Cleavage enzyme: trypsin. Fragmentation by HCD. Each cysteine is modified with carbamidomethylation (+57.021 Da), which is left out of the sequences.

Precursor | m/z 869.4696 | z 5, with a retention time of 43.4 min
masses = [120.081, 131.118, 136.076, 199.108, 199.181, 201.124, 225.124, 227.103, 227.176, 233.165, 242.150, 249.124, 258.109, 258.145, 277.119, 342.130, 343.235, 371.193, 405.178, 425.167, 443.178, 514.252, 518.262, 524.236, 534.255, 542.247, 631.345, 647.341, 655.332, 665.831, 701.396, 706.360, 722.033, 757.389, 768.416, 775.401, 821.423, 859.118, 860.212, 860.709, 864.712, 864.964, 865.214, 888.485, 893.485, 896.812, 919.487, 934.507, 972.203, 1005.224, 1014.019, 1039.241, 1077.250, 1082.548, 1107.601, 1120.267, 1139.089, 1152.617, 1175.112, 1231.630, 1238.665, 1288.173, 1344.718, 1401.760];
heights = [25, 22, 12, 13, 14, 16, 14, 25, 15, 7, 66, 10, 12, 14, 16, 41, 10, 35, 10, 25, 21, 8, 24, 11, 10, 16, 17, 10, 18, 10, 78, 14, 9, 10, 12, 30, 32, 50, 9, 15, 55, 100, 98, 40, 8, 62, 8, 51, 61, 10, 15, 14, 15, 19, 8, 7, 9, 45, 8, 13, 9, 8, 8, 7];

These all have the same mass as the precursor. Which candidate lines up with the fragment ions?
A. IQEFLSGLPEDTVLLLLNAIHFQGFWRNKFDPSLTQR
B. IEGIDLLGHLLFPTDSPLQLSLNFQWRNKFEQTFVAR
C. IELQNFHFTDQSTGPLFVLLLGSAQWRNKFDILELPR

A, that is, IQEFLSGLPEDTVLLLLNAIHFQGFWRNKFDPSLTQR. Counting the matched b and y ions gives 23 for A, 0 for B and 1 for C.

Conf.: 99%
Peak assignments:
* 120.08 = Imm-F
* 199.11 = int PE-CO
* 199.18 = int LL-CO
* 201.12 = int LS
* 225.12 = b2-NH3+
* 227.10 = int PE
* 227.18 = int LL
* 242.15 = b2+
* 249.12 = int EF-CO
* 258.11 = int QE
* 258.15 = int LSG
* 277.12 = int EF
* 342.13 = int PED
* 371.19 = b3+
* 405.18 = int QEF
* 443.18 = int PEDT
* 518.26 = b4+
* 542.25 = int PEDTV
* 631.35 = b5+
* 655.33 = int PEDTVL
* 701.40 = y6+
* 722.03 = y17+++
* 757.39 = b7-H2O+
* 775.40 = b7+
* 821.42 = y20+++
* 859.12 = y21+++
* 888.49 = b8+
* 896.81 = y22+++
* 934.51 = y23+++
* 972.20 = y24+++
* 1005.22 = y25+++
* 1014.02 = y16++
* 1077.25 = y27+++
* 1082.55 = y17++
* 1120.27 = y28+++
* 1139.09 = y18++
* 1152.62 = y29+++
* 1231.63 = y20++
* 1288.17 = y21++
* 1344.72 = y22++